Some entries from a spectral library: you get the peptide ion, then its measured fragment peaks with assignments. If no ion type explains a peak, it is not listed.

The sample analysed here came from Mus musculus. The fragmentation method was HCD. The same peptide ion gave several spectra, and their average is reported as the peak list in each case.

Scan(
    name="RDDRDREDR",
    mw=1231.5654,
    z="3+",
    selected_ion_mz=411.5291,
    mass=[88.040, 102.055, 112.087, 157.108, 158.092, 175.119, 254.124, 255.108, 272.134, 273.118, 279.141, 288.148, 290.145, 320.642, 329.648, 336.655, 337.151, 345.663, 387.160, 398.691, 401.177, 405.524, 405.854, 414.706, 415.198, 419.188, 463.217, 463.709, 472.219, 472.716, 520.728, 521.224, 530.229, 557.279],
    RelativeIntensity=[45, 54, 151, 67, 64, 999, 26, 163, 190, 34, 40, 128, 155, 58, 76, 38, 39, 51, 139, 33, 117, 82, 177, 30, 56, 79, 58, 88, 30, 47, 39, 76, 39, 34],
    ann=["immonium D", "immonium E", "immonium R-NH3", "y1-H2O", "y1-NH3", "y1", "b2-H2O", "b2-NH3", "b2", "y2-NH3", "y4-H2O^2", "y4^2", "y2", "b5-H2O^2", "b5^2", "y5-H2O^2", "y5-NH3^2", "y5^2", "b3", "b6-H2O^2", "y3-H2O", "precursor-H2O^3", "precursor-NH3^3", "y6-H2O^2", "y6-NH3^2", "y3", "b7-H2O^2", "b7-NH3^2", "b7^2", "y7-NH3^2", "b8-H2O^2", "b8-NH3^2", "y8-NH3^2", "y4-H2O"]
)
Reliability: 99%